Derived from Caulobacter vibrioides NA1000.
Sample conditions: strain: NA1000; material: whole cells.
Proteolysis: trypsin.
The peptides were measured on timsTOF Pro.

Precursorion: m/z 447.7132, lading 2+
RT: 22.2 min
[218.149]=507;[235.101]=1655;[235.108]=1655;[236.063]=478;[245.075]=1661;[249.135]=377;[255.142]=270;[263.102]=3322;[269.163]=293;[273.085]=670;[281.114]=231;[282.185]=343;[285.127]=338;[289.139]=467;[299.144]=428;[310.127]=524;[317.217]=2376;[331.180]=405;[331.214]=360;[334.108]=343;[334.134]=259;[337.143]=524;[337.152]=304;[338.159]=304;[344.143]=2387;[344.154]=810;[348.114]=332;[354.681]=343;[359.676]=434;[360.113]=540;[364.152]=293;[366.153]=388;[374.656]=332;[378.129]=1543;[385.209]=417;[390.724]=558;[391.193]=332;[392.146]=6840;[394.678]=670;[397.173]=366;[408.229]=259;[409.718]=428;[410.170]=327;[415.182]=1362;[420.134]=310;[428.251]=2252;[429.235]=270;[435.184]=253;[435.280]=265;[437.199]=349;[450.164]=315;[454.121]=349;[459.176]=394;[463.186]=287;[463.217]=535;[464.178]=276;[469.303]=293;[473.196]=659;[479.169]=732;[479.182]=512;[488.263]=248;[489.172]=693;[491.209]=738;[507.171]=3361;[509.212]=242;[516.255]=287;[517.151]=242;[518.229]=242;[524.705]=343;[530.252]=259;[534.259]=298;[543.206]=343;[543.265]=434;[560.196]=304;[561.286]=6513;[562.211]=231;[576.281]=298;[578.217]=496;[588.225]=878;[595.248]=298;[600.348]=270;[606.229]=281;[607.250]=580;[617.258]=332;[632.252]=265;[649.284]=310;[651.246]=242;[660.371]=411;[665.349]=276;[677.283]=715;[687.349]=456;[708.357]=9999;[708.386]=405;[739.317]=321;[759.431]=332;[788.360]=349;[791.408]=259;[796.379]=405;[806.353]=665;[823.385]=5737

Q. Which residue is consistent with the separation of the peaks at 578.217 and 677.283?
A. A residue mass of 99.068, that of valine (V), matches the observed gap of 99.066.

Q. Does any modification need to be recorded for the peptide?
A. No reportable modification.

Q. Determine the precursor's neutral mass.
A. Evaluating 2 × (m/z − 1.00728) gives 893.412 Da.

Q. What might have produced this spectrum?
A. ADFDEVAK
Assignment confidence: very high

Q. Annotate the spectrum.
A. 218.149 is y2 | 317.217 is y3 | 334.134 is b3 | 344.143 is internal-DEV | 354.681 is y6²⁺ | 378.129 is internal-DFD | 392.146 is internal-FDE | 415.182 is internal-DEVA | 428.251 is y4-H2O | 429.235 is y4-NH3 | 491.209 is internal-FDEV | 507.171 is internal-DFDE | 560.196 is b5-H2O | 561.286 is y5 | 578.217 is b5 | 649.284 is a6 | 677.283 is b6 | 708.357 is y6 | 806.353 is y7-NH3 | 823.385 is y7

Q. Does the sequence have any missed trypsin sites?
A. Missed sites: 0.

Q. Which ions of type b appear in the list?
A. b3, b5 and b6.

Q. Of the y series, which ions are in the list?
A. y2, y3, y5, y6 and y7.